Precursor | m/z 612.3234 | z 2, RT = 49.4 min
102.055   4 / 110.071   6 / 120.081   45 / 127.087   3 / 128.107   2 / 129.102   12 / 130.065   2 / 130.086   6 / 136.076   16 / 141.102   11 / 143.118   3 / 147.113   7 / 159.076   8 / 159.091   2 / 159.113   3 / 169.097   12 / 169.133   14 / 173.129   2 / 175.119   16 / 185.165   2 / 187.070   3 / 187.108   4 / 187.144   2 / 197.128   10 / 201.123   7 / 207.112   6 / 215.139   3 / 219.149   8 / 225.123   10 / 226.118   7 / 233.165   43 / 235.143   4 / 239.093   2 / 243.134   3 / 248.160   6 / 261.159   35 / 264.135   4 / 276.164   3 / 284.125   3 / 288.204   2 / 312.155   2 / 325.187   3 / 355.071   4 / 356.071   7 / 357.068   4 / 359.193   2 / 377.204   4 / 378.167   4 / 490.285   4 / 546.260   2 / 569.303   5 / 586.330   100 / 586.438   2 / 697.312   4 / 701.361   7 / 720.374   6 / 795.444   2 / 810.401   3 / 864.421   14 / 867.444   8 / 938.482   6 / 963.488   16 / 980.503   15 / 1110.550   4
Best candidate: IFVYDPQVSR (high, 99%)
Mods: none
Intensity explained: 58%
Bond coverage: 6 of 9
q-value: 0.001
Taxon: Phaeodactylum tricornutum
Order not fixed by the main ion series: P6-S9
Identified fragments:
  175.119 y1
  586.330 y5
  701.361 y6
  864.421 y7
  963.488 y8
  1110.550 y9
  261.159 b2
  569.303 y5-NH3
  233.165 a2
  159.113 internal VS-CO
  169.097 internal VS-H2O
  187.108 internal VS
  226.118 internal PQ
  325.187 internal PQV
  378.167 internal VYD
  120.081 F immonium
  136.076 Y immonium

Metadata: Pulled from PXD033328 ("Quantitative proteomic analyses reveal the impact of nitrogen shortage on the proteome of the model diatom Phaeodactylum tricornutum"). organism=Phaeodactylum tricornutum. Sample conditions: strain: Pt1 CCMP2561; material: cells; time: 7 days. The proteins had been digested by trypsin. Instrument and fragmentation method: Q Exactive HF, HCD.